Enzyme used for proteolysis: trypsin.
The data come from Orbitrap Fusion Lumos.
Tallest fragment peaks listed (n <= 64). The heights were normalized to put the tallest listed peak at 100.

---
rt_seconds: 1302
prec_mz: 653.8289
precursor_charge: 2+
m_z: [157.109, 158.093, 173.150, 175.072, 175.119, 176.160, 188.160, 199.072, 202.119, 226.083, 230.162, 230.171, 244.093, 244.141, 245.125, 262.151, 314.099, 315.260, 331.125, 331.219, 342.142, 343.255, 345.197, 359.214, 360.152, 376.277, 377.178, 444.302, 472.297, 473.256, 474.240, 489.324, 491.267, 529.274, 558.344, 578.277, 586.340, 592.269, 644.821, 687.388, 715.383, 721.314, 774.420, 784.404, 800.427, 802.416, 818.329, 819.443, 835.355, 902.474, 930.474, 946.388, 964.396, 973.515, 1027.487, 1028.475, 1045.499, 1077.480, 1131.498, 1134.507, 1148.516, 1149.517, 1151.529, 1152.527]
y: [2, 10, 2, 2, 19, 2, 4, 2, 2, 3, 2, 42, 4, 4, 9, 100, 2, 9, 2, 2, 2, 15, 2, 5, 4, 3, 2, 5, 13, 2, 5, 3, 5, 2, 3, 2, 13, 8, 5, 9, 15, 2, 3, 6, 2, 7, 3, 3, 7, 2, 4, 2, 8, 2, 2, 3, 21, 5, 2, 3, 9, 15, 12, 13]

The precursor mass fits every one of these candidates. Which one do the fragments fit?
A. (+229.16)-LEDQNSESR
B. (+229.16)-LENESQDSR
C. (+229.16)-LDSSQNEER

It's B: (+229.16)-LENESQDSR. Compare the matched b and y ions: 9 for A, 14 for B and 3 for C.

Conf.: 0.99
Assignments: 157.11 y1-H2O, 158.09 y1-NH3, 175.12 y1, 226.08 int EN-H2O, 230.17 cleaved tag, 244.09 int EN, 244.14 y2-H2O, 245.13 y2-NH3, 262.15 y2, 315.26 a1, 331.13 int NES, 343.26 b1, 360.15 y3-NH3, 377.18 y3, 444.30 a2, 472.30 b2, 558.34 a3, 586.34 b3, 592.27 y5, 644.82 parent-H2O²⁺, 687.39 a4, 715.38 b4, 721.31 y6, 774.42 a5, 784.40 b5-H2O, 802.42 b5, 818.33 y7-NH3, 835.36 y7, 902.47 a6, 930.47 b6, 946.39 y8-H2O, 964.40 y8, 1027.49 b7-H2O, 1028.48 b7-NH3, 1045.50 b7